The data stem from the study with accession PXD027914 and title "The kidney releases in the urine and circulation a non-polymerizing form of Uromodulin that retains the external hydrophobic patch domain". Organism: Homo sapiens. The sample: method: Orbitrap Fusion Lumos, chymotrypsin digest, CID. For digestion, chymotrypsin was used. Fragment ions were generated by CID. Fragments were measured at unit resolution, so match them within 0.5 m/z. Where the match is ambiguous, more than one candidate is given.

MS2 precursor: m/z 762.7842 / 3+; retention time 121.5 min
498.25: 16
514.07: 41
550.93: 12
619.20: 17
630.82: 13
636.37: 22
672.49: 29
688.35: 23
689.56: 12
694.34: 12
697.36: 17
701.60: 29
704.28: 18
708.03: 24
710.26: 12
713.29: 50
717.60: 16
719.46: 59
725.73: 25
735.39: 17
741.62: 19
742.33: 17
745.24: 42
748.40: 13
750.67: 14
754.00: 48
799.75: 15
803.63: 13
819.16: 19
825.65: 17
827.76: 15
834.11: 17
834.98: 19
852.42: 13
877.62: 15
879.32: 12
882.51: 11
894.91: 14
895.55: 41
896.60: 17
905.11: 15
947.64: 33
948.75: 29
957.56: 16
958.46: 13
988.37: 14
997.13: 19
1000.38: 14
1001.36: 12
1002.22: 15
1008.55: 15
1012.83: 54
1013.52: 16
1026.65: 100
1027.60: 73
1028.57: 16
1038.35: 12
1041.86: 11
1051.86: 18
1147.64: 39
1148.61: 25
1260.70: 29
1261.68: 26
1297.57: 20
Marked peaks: 688.35 (y6), 1026.65 (y9 +PLK), 514.07 (y9++), 672.49 (y12++ +GFI), 1002.22 (y18++), 1051.86 (y19++ +V), 498.25 (b5), 1147.64 (b11), 1260.70 (b12 +I), 630.82 (b12++), 1012.83 (b19++), 719.46 (b20+++ +M), 1027.60 (y9 isotope), 1148.61 (b11 isotope), 1261.68 (b12 isotope)
Hits:
1. AIVDVKMVSGFIPLKPTVKML (99%)
Chemical formula: C107H184N24O26S2; Theoretical neutral mass: 2285.3255 Da; Precursor mass error: +2.3 ppm; Intensity explained: 38%; Bonds covered: 9 of 20; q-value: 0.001; Measured neutral mass: 2285.331 Da; Cleavage: one end was not made by the enzyme; Stretches of unproven order: A1-I2, D4-V5, K6-S9, G10-F11, P13-K15, P16-K19